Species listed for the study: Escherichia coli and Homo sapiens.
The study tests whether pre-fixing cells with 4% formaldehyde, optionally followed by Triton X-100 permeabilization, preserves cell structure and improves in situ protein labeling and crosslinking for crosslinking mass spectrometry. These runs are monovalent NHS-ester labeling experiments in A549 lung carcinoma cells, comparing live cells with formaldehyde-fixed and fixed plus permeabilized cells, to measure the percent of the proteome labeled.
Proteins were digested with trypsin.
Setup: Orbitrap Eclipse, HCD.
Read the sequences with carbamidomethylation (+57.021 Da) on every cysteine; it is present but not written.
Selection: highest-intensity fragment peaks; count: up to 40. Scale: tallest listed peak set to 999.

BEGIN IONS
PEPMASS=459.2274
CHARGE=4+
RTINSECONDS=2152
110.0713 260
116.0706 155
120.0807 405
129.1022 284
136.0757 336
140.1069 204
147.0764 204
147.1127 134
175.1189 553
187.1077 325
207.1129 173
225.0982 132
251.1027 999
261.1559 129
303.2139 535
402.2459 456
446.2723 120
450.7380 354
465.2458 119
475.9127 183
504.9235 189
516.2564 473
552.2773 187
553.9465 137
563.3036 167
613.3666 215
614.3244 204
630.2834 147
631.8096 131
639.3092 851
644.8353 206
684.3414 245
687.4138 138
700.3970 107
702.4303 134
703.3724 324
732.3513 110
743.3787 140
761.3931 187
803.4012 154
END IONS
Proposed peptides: {"SSFSHYSGLK(prop)HEDKR": 0.80, "anything else": 0.20}
Observed mass: 1832.880 Da
Annotation: y1 (175.1189); y2 (303.2139); F immonium (120.0807); Y immonium (136.0757); H immonium (110.0713); y5 (684.3414); y10++ (644.8353); a2 (147.0764); y12+++ (504.9235); y11+++ (475.9127); y9++ (563.3036); y13+++ (553.9465)